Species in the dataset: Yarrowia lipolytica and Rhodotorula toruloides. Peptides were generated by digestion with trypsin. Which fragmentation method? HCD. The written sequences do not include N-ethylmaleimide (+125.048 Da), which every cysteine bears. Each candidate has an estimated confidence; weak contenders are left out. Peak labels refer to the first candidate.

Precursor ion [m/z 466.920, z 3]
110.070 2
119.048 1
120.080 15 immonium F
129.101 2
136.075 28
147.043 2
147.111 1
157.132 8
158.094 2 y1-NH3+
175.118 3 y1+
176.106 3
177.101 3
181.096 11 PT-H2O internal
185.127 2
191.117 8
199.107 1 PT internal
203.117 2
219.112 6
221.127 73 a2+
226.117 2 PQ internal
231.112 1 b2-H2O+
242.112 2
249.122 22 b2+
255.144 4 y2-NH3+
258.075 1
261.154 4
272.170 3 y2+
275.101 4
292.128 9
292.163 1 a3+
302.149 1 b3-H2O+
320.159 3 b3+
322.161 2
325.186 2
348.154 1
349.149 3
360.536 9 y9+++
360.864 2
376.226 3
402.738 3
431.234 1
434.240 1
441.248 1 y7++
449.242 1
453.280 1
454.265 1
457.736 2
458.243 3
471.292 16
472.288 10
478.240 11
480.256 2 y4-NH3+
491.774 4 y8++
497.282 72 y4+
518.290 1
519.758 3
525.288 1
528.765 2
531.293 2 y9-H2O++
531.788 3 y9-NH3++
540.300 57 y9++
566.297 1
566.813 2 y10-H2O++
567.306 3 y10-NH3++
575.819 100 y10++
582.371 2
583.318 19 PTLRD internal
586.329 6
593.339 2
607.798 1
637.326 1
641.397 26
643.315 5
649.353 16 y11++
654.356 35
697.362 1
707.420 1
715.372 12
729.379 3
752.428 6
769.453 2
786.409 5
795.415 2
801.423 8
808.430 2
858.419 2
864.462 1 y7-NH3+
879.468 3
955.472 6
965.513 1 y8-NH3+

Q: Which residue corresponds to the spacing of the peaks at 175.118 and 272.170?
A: The gap comes to 97.052. The residue that fits is proline (P), residue mass 97.053.

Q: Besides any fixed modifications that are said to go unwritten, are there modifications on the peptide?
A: No modifications to list.

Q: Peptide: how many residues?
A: Number of residues: 12.

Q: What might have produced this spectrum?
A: TFAPTLRDPQPR
Est. probability: 0.99
Could also be: n/a
Likely interfering peptide: FAENPLSR (2+), giving b2+ 219.11, b3+ 348.15, y4+ 472.29, y5+ 586.33, y6+ 715.37, y7+ 786.41